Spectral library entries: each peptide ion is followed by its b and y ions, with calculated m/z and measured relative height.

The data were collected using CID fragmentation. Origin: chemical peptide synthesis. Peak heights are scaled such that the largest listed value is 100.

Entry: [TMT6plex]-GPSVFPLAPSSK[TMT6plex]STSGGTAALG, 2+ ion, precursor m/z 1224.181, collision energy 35
1977.085 [2] (y(19))
1902.074 [1] (b(15))
1878.017 [21] (y(18))
1815.042 [1] (b(14))
1730.949 [66] (y(17))
1713.994 [5] (b(13))
1633.896 [4] (y(16))
1626.962 [3] (b(12))
1520.812 [28] (y(15))
1449.775 [100] (y(14))
1352.722 [4] (y(13))
1269.704 [2] (b(11))
1265.690 [7] (y(12))
1186.665 [87] (b(21)²⁺)
1182.672 [4] (b(10))
1178.658 [7] (y(11))
1130.123 [65] (b(20)²⁺)
1095.640 [36] (b(9))
1094.604 [42] (b(19)²⁺)
1081.089 [21] (y(21)²⁺)
1059.086 [26] (b(18)²⁺)
1032.562 [1] (y(20)²⁺)
1008.562 [18] (b(17)²⁺)
998.587 [85] (b(8))
989.046 [1] (y(19)²⁺)
980.051 [14] (b(16)²⁺)
951.540 [9] (b(15)²⁺)
939.512 [1] (y(18)²⁺)
927.550 [47] (b(7))
908.024 [12] (b(14)²⁺)
865.978 [1] (y(17)²⁺)
857.501 [10] (b(13)²⁺)
821.400 [2] (y(10))
817.452 [2] (y(16)²⁺)
814.466 [13] (b(6))
813.985 [8] (b(12)²⁺)
725.391 [1] (y(14)²⁺)
717.413 [82] (b(5))
570.345 [53] (b(4))
471.276 [17] (b(3))

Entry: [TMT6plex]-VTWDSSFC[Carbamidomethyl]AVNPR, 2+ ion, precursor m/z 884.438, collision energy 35
1593.757 [4] (b(12))
1496.704 [13] (b(11))
1439.637 [44] (y(12))
1382.661 [12] (b(10))
1338.590 [19] (y(11))
1283.593 [8] (b(9))
1212.556 [5] (b(8))
1152.510 [19] (y(10))
1052.525 [6] (b(7))
1037.483 [82] (y(9))
950.451 [9] (y(8))
905.457 [12] (b(6))
863.419 [39] (y(7))
818.425 [7] (b(5))
731.393 [69] (b(4))
716.351 [6] (y(6))
616.366 [6] (b(3))
556.320 [5] (y(5))
485.283 [3] (y(4))
475.729 [100] (y(8)²⁺)
430.286 [9] (b(2))
386.215 [6] (y(3))
329.239 [11] (b(1))
272.172 [3] (y(2))

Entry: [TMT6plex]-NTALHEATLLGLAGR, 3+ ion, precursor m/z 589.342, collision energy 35
1000.579 [14] (y(10))
871.536 [30] (y(9))
800.499 [30] (y(8))
796.454 [4] (b(14)²⁺)
767.943 [8] (b(13)²⁺)
766.441 [8] (b(5))
732.425 [14] (b(12)²⁺)
711.907 [4] (y(14)²⁺)
699.451 [22] (y(7))
675.883 [44] (b(11)²⁺)
661.383 [2] (y(13)²⁺)
647.372 [76] (b(10)²⁺)
629.382 [46] (b(4))
586.367 [6] (y(6))
569.322 [46] (y(11)²⁺)
534.288 [70] (b(8)²⁺)
516.298 [10] (b(3))
483.764 [86] (b(7)²⁺)
473.283 [100] (y(5))
448.245 [98] (b(6)²⁺)
416.262 [20] (y(4))
383.724 [46] (b(5)²⁺)
303.178 [8] (y(3))
232.140 [2] (y(2))
175.119 [4] (y(1))

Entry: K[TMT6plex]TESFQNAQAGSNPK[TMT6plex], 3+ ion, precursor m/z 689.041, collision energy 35
1263.653 [2] (b(9))
1135.594 [5] (b(8))
1064.557 [3] (b(7))
1001.558 [2] (y(8))
950.514 [5] (b(6))
930.521 [8] (y(7))
854.429 [2] (y(14)²⁺)
845.423 [3] (b(14)²⁺)
822.456 [3] (b(5))
803.905 [9] (y(13)²⁺)
802.462 [20] (y(6))
796.897 [98] (b(13)²⁺)
739.875 [17] (b(12)²⁺)
731.425 [54] (y(5))
696.359 [6] (b(11)²⁺)
675.387 [5] (b(4))
674.403 [13] (y(4))
667.849 [37] (b(10)²⁺)
632.330 [27] (b(9)²⁺)
622.333 [3] (y(10)²⁺)
588.355 [9] (b(3))
587.371 [17] (y(3))
568.301 [18] (b(8)²⁺)
558.304 [3] (y(9)²⁺)
532.782 [3] (b(7)²⁺)
501.283 [3] (y(8)²⁺)
475.761 [5] (b(6)²⁺)
473.328 [100] (y(2))
465.764 [3] (y(7)²⁺)
459.313 [2] (b(2))
401.735 [4] (y(6)²⁺)
376.276 [5] (y(1))
230.160 [3] (b(2)²⁺)

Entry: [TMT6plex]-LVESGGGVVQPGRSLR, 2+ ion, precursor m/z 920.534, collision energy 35
1665.948 [38] (b(15))
1552.865 [6] (b(14))
1497.813 [6] (y(15))
1465.832 [12] (b(13))
1398.745 [11] (y(14))
1309.731 [4] (b(12))
1269.702 [61] (y(13))
1252.710 [30] (b(11))
1182.670 [13] (y(12))
1155.657 [100] (b(10))
1125.649 [8] (y(11))
1068.627 [10] (y(10))
1027.599 [67] (b(9))
1011.606 [3] (y(9))
928.530 [46] (b(8))
833.478 [70] (b(15)²⁺)
829.462 [38] (b(7))
813.469 [12] (y(7))
776.936 [20] (b(14)²⁺)
772.440 [14] (b(6))
749.410 [12] (y(15)²⁺)
733.420 [24] (b(13)²⁺)
715.419 [17] (b(5))
699.876 [5] (y(14)²⁺)
685.410 [37] (y(6))
658.397 [28] (b(4))
635.355 [47] (y(13)²⁺)
591.839 [3] (y(12)²⁺)
588.358 [3] (y(5))
571.365 [92] (b(3))
534.817 [1] (y(10)²⁺)
531.336 [3] (y(4))
506.307 [1] (y(9)²⁺)
442.323 [34] (b(2))
375.235 [11] (y(3))
343.254 [51] (b(1))
288.203 [3] (y(2))

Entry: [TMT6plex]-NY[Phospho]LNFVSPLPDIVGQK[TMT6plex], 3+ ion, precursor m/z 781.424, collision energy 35
1357.675 [18] (b(9))
1282.757 [6] (y(10))
1244.591 [2] (b(8))
1195.725 [11] (y(9))
1147.539 [25] (b(7))
1098.672 [8] (y(8))
1060.507 [47] (b(6))
1000.029 [4] (y(15)²⁺)
985.588 [40] (y(7))
961.438 [16] (b(5))
888.535 [12] (y(6))
878.514 [7] (y(14)²⁺)
821.972 [12] (y(13)²⁺)
814.370 [15] (b(4))
773.508 [12] (y(5))
764.950 [14] (y(12)²⁺)
700.327 [29] (b(3))
691.416 [31] (y(11)²⁺)
660.424 [33] (y(4))
641.882 [80] (y(10)²⁺)
598.366 [60] (y(9)²⁺)
587.243 [100] (b(2))
561.356 [43] (y(3))
549.840 [4] (y(8)²⁺)
504.334 [16] (y(2))
493.298 [35] (y(7)²⁺)
444.771 [3] (y(6)²⁺)
387.258 [2] (y(5)²⁺)
376.276 [56] (y(1))
344.213 [3] (b(1))
330.716 [3] (y(4)²⁺)
252.671 [1] (y(2)²⁺)

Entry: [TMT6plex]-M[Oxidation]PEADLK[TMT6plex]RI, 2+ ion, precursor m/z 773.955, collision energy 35
1170.704 [62] (y(8))
944.609 [25] (y(6))
789.365 [38] (b(5))
758.545 [100] (y(4))
708.408 [25] (b(8)²⁺)
377.206 [12] (b(1))

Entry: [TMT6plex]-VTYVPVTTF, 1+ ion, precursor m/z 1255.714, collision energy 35
1090.635 [16] (b(8))
989.587 [21] (b(7))
888.539 [26] (b(6))
789.471 [5] (b(5))
692.418 [100] (b(4))
663.371 [2] (y(6))
593.350 [55] (b(3))
564.303 [6] (y(5))
430.286 [12] (b(2))

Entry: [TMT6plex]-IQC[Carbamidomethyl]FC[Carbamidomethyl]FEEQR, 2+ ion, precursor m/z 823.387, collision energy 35
1471.655 [27] (b(9))
1343.596 [100] (b(8))
1303.519 [80] (y(9))
1214.554 [76] (b(7))
1175.461 [42] (y(8))
1085.511 [33] (b(6))
1015.430 [27] (y(7))
938.443 [48] (b(5))
868.362 [21] (y(6))
778.412 [57] (b(4))
708.331 [16] (y(5))
631.344 [26] (b(3))
561.263 [8] (y(4))
471.313 [32] (b(2))
432.220 [28] (y(3))
354.669 [2] (y(5)²⁺)
343.254 [38] (b(1))
303.178 [56] (y(2))

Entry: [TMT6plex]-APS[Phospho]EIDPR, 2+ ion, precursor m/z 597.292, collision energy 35
922.412 [90] (b(6))
893.376 [1] (y(7))
807.385 [2] (b(5))
796.324 [1] (y(6))
629.325 [1] (y(5))
565.258 [9] (b(3))
500.283 [2] (y(4))
387.199 [1] (y(3))
301.207 [3] (b(1))
272.172 [100] (y(2))
175.119 [3] (y(1))

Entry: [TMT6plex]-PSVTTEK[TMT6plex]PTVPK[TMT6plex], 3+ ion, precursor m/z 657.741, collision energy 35
1498.888 [2] (b(10))
1201.719 [3] (b(7))
1127.755 [2] (y(6))
844.461 [22] (b(6))
823.000 [10] (y(11)²⁺)
779.484 [5] (y(10)²⁺)
770.497 [47] (y(5))
749.948 [39] (b(10)²⁺)
729.950 [27] (y(9)²⁺)
715.419 [5] (b(5))
700.414 [16] (b(9)²⁺)
679.426 [5] (y(8)²⁺)
673.445 [3] (y(4))
649.890 [5] (b(8)²⁺)
628.903 [13] (y(7)²⁺)
614.371 [10] (b(4))
601.363 [100] (b(7)²⁺)
572.397 [46] (y(3))
564.381 [57] (y(6)²⁺)
513.323 [9] (b(3))
473.328 [78] (y(2))
414.255 [5] (b(2))
376.276 [11] (y(1))

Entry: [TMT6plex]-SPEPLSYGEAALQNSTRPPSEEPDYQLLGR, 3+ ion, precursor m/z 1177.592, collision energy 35
1686.854 [17] (b(14))
1678.828 [8] (b(29)²⁺)
1656.834 [2] (y(14))
1650.317 [2] (b(28)²⁺)
1607.786 [100] (y(29)²⁺)
1593.775 [5] (b(27)²⁺)
1572.811 [3] (b(13))
1559.260 [3] (y(28)²⁺)
1537.233 [2] (b(26)²⁺)
1500.733 [19] (y(13))
1494.739 [60] (y(27)²⁺)
1473.204 [2] (b(25)²⁺)
1446.212 [2] (y(26)²⁺)
1444.752 [4] (b(12))
1403.680 [2] (y(12))
1391.672 [79] (b(24)²⁺)
1389.670 [14] (y(25)²⁺)
1346.154 [7] (y(24)²⁺)
1334.159 [2] (b(23)²⁺)
1331.668 [4] (b(11))
1285.632 [25] (b(22)²⁺)
1264.622 [8] (y(23)²⁺)
1260.631 [3] (b(10))
1236.112 [2] (y(22)²⁺)
1221.111 [14] (b(21)²⁺)
1219.595 [1] (y(10))
1189.594 [5] (b(9))
1156.590 [31] (b(20)²⁺)
1136.072 [9] (y(20)²⁺)
1113.074 [2] (b(19)²⁺)
1100.553 [5] (y(19)²⁺)
1090.553 [9] (y(9))
1064.547 [1] (b(18)²⁺)
1060.551 [4] (b(8))
1044.011 [3] (y(18)²⁺)
1016.021 [21] (b(17)²⁺)
1003.530 [3] (b(7))
979.982 [6] (y(17)²⁺)
961.510 [18] (y(8))
922.961 [3] (y(16)²⁺)
879.444 [2] (y(15)²⁺)
840.466 [3] (b(6))
828.921 [3] (y(14)²⁺)
753.434 [6] (b(5))
750.870 [10] (y(13)²⁺)
749.430 [53] (y(6))
640.350 [1] (b(4))
586.367 [1] (y(5))
543.298 [9] (b(3))

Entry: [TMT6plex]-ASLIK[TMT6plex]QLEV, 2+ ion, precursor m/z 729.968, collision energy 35
1158.729 [11] (y(8))
1099.724 [1] (b(6))
1071.698 [4] (y(7))
971.665 [3] (b(5))
958.613 [12] (y(6))
845.529 [15] (y(5))
671.429 [100] (b(8)²⁺)
614.407 [11] (b(4))
606.908 [42] (b(7)²⁺)
579.868 [2] (y(8)²⁺)
550.366 [38] (b(6)²⁺)
536.352 [6] (y(7)²⁺)
501.323 [11] (b(3))
486.336 [15] (b(5)²⁺)
388.239 [6] (b(2))
360.213 [1] (y(3))
301.207 [5] (b(1))

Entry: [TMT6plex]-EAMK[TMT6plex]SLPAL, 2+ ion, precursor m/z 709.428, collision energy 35
1118.664 [16] (b(6))
1059.643 [5] (y(8))
1005.580 [5] (b(5))
988.606 [3] (y(7))
918.548 [2] (b(4))
857.566 [3] (y(6))
643.881 [22] (b(8)²⁺)
608.362 [7] (b(7)²⁺)
559.836 [100] (b(6)²⁺)
503.294 [42] (b(5)²⁺)
494.807 [6] (y(7)²⁺)
459.778 [10] (b(4)²⁺)
430.250 [3] (b(2))
359.213 [5] (b(1))
300.192 [5] (y(3))